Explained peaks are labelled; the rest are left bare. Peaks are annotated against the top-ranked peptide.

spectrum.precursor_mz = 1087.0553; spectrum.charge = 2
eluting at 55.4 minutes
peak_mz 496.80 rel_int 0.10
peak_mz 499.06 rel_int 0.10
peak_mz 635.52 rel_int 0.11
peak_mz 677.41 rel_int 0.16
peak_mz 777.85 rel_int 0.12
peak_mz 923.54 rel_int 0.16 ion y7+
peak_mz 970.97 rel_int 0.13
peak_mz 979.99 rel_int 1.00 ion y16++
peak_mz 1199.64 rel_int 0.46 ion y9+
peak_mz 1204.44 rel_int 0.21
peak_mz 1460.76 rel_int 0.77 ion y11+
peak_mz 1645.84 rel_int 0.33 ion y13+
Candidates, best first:
#1 TIPTDGQNFFEFVLEFIR, 90%
Elemental formula: C103H149N23O29
Precursor mass error: +3.2 ppm
Matched intensity: 75%
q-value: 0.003
Termini: one end was not made by the enzyme
Stretches of unproven order: T1-I2, P3-D5, G6-Q7, N8-F9, F10-E11, F12-R18

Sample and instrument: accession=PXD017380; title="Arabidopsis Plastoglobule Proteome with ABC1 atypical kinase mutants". Sample from Arabidopsis thaliana. The sample: strain: Col-0; time: 2.5 weeks growth; medium: soil, 16 hour photoperiod. The protease used was trypsin. Mass spectrometer used: Q Exactive.